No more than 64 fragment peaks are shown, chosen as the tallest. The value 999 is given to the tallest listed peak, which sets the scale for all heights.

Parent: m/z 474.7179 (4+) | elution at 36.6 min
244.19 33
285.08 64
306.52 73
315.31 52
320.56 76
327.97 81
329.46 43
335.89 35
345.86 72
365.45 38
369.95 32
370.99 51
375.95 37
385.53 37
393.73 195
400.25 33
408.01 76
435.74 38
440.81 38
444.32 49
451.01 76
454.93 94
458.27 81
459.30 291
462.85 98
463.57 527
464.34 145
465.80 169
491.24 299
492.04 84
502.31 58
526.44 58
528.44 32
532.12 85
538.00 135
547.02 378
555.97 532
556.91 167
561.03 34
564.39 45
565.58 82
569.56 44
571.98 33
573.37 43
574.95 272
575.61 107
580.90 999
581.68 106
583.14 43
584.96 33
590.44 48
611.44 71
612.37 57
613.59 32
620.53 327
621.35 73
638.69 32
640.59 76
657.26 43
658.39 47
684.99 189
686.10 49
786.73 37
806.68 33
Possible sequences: {"[Carbamidomethyl]-VKDQEEEGPHFC[Carbamidomethyl]AHR": "low, 60%", "VK[Carbamidomethyl]DQEEEGPHFC[Carbamidomethyl]AHR": "very low, 25%"}
Fragment ions, assuming the first:
y14+++ 580.90
y9++ 555.97
y10++ 620.53
y8++ 491.24
b6++ 393.73
y11++ 684.99
y13+++ 538.00
y7++ 462.85
b7++ 458.27
y8+++ 327.97
b2 285.08
b5 657.26
b3 400.25

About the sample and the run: Biological source: Canis lupus familiaris. Sample conditions: strain: MDCK; material: extracellular vesicles from conditioned medium; medium: MEM with 5% exosome-depleted FBS; extract: ultracentrifugation pellet, tryptic digest. Proteins were cut into peptides with trypsin. Note that the instrument was LTQ Orbitrap Elite. MS2 resolution: low (0.5 m/z tolerance).